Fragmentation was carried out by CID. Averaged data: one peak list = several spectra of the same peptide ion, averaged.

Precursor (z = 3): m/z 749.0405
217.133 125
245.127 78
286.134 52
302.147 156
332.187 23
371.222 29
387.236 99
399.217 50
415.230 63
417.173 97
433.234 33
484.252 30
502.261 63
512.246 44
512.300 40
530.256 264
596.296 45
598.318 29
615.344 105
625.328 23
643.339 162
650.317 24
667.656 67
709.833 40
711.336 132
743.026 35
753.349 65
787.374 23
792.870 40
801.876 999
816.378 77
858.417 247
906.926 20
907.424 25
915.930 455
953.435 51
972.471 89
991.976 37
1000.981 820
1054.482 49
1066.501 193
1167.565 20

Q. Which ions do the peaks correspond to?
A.
  332.187 y4
  433.234 y5
  596.296 y6
  816.378 y8
  953.435 y9
  1054.482 y10
  1167.565 y11
  709.833 y14++
  753.349 y15++
  801.876 y16++
  858.417 y17++
  915.930 y18++
  972.471 y19++
  1000.981 y20++
  667.656 y20+++
  1066.501 y21++
  711.336 y21+++
  245.127 b2
  302.147 b3
  415.230 b4
  530.256 b5
  643.339 b6
  906.926 b17++
  792.870 y16-H2O++
  907.424 y18-NH3++
  991.976 y20-H2O++
  512.246 b5-H2O
  625.328 b6-H2O
  217.133 a2
  387.236 a4
  502.261 a5
  615.344 a6
  743.026 p-H2O+++
  286.134 GLD internal
  399.217 GLDL internal
  417.173 MGLD internal

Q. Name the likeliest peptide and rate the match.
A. IMGLDLPSGGHLTHGYYTAGGK (prob. 0.99)